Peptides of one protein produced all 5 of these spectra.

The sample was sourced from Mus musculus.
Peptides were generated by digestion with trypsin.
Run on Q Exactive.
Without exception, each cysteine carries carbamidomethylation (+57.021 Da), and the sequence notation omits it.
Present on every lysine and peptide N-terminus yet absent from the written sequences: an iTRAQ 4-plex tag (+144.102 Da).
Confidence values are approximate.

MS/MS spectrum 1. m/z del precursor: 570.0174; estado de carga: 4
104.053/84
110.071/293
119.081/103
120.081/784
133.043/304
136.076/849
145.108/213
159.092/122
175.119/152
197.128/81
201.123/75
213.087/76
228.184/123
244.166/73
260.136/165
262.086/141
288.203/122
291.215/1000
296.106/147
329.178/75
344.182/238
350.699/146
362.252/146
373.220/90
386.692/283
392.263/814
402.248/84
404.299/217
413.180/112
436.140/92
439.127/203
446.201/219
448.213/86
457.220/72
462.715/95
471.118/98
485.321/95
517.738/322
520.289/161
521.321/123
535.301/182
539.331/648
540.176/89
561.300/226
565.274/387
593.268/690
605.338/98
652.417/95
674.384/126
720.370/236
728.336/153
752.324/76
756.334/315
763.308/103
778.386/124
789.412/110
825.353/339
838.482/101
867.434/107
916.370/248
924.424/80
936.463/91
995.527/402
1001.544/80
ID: DEGFYCVTCYDALFTK (99%)
Fragment ions:
y1 +K 291.22
y2 +T 392.26
y3 +F 539.33
y4 +L 652.42
y6 +DA 838.48
y7 +Y 1001.54
b1 +D 260.14
b3 +EG 446.20
b4 +F 593.27
b5 +Y 756.33
b6 +C 916.37
y3-H2O 521.32
a4 565.27
a5 728.34
int. VT 201.12
int. TC 262.09
int. CYD 439.13
int. TCYD 540.18
imm(F) 120.08
imm(C(cam)) 133.04
imm(Y) 136.08
cleaved tag 145.11

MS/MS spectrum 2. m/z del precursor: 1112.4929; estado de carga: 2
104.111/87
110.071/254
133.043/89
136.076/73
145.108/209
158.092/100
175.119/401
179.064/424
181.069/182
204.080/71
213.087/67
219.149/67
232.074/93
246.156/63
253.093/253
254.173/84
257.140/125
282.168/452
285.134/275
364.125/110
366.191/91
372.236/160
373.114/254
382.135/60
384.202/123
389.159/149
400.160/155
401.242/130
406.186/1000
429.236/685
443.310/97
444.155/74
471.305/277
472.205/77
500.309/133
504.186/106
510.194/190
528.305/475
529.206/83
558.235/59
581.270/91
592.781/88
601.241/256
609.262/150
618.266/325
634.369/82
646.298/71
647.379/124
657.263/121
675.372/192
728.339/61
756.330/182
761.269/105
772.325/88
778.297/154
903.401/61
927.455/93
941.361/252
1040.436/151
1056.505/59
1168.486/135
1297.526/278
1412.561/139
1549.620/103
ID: HFVFHDEQVYCPDCAR (99%)
Fragment ions:
y1 +R 175.12
y2 +A 246.16
y3 +C 406.19
y5 +PD 618.27
y6 +C 778.30
y7 +Y 941.36
y8 +V 1040.44
y9 +Q 1168.49
y10 +E 1297.53
y11 +D 1412.56
y12 +H 1549.62
b1 +H 282.17
b2 +F 429.24
b3 +V 528.31
b4 +F 675.37
b6 +HD 927.46
b7 +E 1056.51
b8++ +Q 592.78
y1-NH3 158.09
y3-NH3 389.16
y4-NH3 504.19
y5-NH3 601.24
y6-NH3 761.27
a1 254.17
a2 401.24
a3 500.31
a4 647.38
int. CA-CO 204.08
int. PD 213.09
int. CA 232.07
int. HD 253.09
int. FH-CO 257.14
int. FH 285.13
int. HDE-H2O 364.13
int. HDE 382.14
int. VFH 384.20
int. FHD 400.16
int. PDCA 444.16
int. DEQV 472.21
int. HDEQ 510.19
int. FHDE 529.21
imm(H) 110.07
imm(C(cam)) 133.04
imm(Y) 136.08
cleaved tag 145.11

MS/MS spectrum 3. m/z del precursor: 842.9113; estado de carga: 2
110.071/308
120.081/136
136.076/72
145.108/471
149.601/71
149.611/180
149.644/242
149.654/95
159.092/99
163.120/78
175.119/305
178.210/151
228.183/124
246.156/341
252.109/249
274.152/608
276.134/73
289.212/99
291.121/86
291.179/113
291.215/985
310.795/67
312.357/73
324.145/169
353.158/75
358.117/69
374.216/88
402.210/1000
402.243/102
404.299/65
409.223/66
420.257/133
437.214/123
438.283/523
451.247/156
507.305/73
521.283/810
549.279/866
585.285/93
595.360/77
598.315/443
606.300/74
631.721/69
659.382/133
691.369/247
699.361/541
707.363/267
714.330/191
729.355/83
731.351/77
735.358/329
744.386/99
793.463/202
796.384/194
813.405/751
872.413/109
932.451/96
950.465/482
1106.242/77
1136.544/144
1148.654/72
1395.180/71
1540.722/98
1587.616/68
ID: EQFWHNTCFK (99%)
Fragment ions:
y1 +K 291.22
y2 +F 438.28
y3 +C 598.32
y4 +T 699.36
y5 +N 813.41
y6 +H 950.47
y7 +W 1136.54
b1 +E 274.15
b2 +Q 402.21
b3 +F 549.28
b4 +W 735.36
b5 +H 872.41
y5-NH3 796.38
y6-H2O 932.45
a1 246.16
a2 374.22
a3 521.28
a4 707.36
int. HN 252.11
int. QF 276.13
int. WH 324.15
int. HNT 353.16
imm(H) 110.07
imm(F) 120.08
imm(W) 159.09
cleaved tag 145.11

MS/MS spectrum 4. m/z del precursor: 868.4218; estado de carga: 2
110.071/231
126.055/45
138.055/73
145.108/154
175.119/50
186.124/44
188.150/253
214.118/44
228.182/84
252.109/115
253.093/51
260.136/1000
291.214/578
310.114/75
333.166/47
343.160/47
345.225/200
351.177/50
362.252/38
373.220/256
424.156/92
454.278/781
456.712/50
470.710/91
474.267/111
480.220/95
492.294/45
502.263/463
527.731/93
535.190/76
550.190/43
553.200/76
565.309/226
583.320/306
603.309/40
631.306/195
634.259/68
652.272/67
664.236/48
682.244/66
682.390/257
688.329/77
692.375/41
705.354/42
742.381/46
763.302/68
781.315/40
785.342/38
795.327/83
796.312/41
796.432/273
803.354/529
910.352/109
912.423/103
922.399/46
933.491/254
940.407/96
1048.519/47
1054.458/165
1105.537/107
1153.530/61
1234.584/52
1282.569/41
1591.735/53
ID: DIEEGDHNVEYK (99%)
Fragment ions:
y1 +K 291.21
y2 +Y 454.28
y3 +E 583.32
y4 +V 682.39
y5 +N 796.43
y6 +H 933.49
y7 +D 1048.52
y8 +G 1105.54
y9 +E 1234.58
b1 +D 260.14
b2 +I 373.22
b3 +E 502.26
b4 +E 631.31
b5 +G 688.33
b6 +D 803.35
b7 +H 940.41
b7++ 470.71
b8 +N 1054.46
b8++ 527.73
b9 +V 1153.53
b10 +E 1282.57
y3-H2O 565.31
b6-H2O 785.34
b7-H2O 922.40
a2 345.23
a3 474.27
a4 603.31
a7 912.42
int. NV-CO 186.12
int. NV 214.12
int. HN 252.11
int. DH 253.09
int. GDH 310.11
int. NVE 343.16
int. HNV 351.18
int. GDHN 424.16
int. HNVE 480.22
imm(H) 110.07
cleaved tag 145.11

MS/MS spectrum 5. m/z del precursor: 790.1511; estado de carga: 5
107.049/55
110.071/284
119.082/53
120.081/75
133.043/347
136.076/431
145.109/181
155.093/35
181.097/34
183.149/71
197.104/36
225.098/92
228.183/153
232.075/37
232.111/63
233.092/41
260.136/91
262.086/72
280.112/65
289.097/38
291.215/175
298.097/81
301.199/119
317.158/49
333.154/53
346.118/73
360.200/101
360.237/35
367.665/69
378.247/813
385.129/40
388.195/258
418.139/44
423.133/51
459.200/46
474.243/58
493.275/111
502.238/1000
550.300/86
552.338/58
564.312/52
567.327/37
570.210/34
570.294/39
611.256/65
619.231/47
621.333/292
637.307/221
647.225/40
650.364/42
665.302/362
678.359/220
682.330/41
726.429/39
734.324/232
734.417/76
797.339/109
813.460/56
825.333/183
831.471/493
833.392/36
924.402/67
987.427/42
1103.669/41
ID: DGANYCVTCFDSHCANICQECHKPIGADSK (99%)
Fragment ions:
y1 +K 291.22
y2 +S 378.25
y3 +D 493.28
y4 +A 564.31
y5 +G 621.33
y6 +I 734.42
y7 +P 831.47
y8 +K 1103.67
y8++ 552.34
b1 +D 260.14
b2 +G 317.16
b3 +A 388.20
b4 +N 502.24
b5 +Y 665.30
b6 +C 825.33
b7 +V 924.40
y2-H2O 360.24
y7-H2O 813.46
a3 360.20
a4 474.24
a5 637.31
a6 797.34
int. SH-CO 197.10
int. SH 225.10
int. CA 232.08
int. TC 262.09
int. CQ 289.10
int. HC 298.10
int. CAN 346.12
int. SHC 385.13
int. CQE 418.14
int. CFD 423.13
int. CANI 459.20
int. CHK 570.29
imm(H) 110.07
imm(F) 120.08
imm(C(cam)) 133.04
imm(Y) 136.08
cleaved tag 145.11

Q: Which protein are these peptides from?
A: Four and a half LIM domains 4 (Fhl4, Q8CDC8).

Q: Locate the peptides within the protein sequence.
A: DGANYCVTCFDSHCANICQECHKPIGADSK (22-51), EQFWHNTCFK (57-66), DIEEGDHNVEYK (106-117), DEGFYCVTCYDALFTK (144-159), HFVFHDEQVYCPDCAR (262-277).

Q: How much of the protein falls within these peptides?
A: Coverage: 84 of 279 residues, 30%.